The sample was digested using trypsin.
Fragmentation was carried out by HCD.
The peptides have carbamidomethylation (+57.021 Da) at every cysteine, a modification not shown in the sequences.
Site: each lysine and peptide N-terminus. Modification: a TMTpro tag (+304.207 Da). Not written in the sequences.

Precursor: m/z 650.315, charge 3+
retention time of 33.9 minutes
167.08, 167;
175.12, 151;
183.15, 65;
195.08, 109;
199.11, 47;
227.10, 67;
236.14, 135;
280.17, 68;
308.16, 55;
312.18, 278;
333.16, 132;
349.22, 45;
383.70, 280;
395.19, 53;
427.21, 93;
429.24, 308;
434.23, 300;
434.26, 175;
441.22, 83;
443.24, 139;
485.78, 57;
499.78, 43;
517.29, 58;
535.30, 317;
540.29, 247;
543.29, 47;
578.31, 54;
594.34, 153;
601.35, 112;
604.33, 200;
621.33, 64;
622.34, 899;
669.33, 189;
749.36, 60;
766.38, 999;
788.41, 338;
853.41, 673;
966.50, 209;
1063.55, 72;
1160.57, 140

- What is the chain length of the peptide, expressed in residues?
  It has 14 residues.

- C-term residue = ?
  Residue: arginine (R).

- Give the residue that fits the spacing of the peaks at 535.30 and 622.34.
  A residue mass of 87.03, that of serine (S), matches the observed gap of 87.04.

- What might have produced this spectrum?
  ETSPS(+79.97)PLSPEVEHR
P(correct): 0.95

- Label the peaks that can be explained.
  y6: 766.38
b3: 622.34
y7: 853.41
b5-H3PO4: 788.41
b2: 535.30
y6²⁺: 383.70
y2: 312.18
y4: 540.29
y8: 966.50
b3-H2O: 604.33
y5: 669.33
b1: 434.26
a3: 594.34
y1: 175.12
y7²⁺: 427.21
y3: 441.22
y9: 1063.55
int PE: 227.10
y6-NH3: 749.36
b2-H2O: 517.29
int PE-CO: 199.11